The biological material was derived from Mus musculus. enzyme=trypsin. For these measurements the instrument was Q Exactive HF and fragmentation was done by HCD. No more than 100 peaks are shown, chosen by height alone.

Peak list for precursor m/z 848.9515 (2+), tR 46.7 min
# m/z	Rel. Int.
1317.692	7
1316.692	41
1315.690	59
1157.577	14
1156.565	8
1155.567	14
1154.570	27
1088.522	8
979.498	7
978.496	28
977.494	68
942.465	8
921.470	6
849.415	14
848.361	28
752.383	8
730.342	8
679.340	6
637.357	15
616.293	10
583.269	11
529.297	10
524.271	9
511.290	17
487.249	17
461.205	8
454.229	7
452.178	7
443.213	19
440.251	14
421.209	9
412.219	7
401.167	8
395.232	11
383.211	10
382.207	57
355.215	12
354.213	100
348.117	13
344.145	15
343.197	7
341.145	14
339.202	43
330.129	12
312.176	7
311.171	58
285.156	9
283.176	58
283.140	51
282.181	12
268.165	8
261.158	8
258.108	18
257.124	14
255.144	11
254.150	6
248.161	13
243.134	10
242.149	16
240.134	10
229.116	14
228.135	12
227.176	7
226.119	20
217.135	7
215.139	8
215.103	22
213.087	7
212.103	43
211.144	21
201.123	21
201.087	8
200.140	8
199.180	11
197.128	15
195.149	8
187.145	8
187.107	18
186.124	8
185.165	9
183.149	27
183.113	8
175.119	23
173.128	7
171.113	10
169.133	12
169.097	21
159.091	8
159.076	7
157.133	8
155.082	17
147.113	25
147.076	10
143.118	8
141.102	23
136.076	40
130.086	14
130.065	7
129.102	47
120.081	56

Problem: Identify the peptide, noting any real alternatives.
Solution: APGGVPLQPQDLEFTK
ID confidence: firm

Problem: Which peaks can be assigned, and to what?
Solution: [(354.213, "a5"), (977.494, "y8"), (1315.690, "y11"), (311.171, "int PGGV"), (382.207, "b5"), (120.081, "immonium F"), (283.140, "b4"), (129.102, "y1-H2O"), (339.202, "int PLQ"), (212.103, "int PGG"), (1316.692, "y11 M+1"), (978.496, "y8 M+1"), (147.113, "y1"), (141.102, "a2"), (169.097, "b2"), (226.119, "b3"), (637.357, "y5"), (341.145, "int PQD"), (130.086, "y1-NH3"), (248.161, "y2"), (355.215, "a5 M+1"), (395.232, "y3"), (583.269, "int PQDLE"), (255.144, "a4"), (383.211, "b5 M+1"), (524.271, "y4"), (1088.522, "y9-NH3"), (752.383, "y6"), (730.342, "int PQDLEF"), (1317.692, "y11 M+2"), (454.229, "int PQDL"), (312.176, "int PGGV M+1"), (979.498, "y8 M+2"), (254.150, "int GVP"), (679.340, "int PLQPQD")]

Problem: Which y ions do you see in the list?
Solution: y1, y2, y3, y4, y5, y6, y8 and y11.